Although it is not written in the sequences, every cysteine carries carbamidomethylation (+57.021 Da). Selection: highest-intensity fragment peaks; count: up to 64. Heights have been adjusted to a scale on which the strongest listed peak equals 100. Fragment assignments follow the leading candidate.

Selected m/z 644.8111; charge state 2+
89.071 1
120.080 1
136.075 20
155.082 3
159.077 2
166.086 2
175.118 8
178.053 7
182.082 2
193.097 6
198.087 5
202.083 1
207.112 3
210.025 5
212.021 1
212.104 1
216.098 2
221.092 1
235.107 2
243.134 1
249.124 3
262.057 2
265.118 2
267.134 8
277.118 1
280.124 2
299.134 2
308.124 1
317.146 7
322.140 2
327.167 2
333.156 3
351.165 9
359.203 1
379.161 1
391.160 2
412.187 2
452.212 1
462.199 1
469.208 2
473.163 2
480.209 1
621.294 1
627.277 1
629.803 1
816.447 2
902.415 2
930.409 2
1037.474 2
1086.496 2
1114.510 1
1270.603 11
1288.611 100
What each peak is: y1 at 175.12 | y3 at 359.20 | y8 at 816.45 | b2 at 235.11 | b3 at 322.14 | b4 at 473.16 | b9 at 930.41 | b11 at 1114.51 | y10-NH3 at 1037.47 | a2 at 207.11 | a9 at 902.42 | precursor at 1288.61 | Imm-Y at 136.08
Best match: YASESISGIPSR + a sodium ion in place of a proton (+21.982 Da) (site open)
Assignment confidence: 0.30
Other candidates: another sequence or form - 0.70
Measured neutral mass: 1287.608 Da

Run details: The sample was prepared from Mus musculus. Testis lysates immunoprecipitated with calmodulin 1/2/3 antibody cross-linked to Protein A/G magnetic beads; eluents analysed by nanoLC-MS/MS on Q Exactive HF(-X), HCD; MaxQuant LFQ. Sample details: strain: C57BL/6J; material: testis; time: 8 weeks of age; extract: calmodulin immunoprecipitation eluate. The sample was digested using trypsin. Spectrometer: Q Exactive HF. Fragment m/z values are singly charged equivalents where a charge could be assigned, and as recorded otherwise.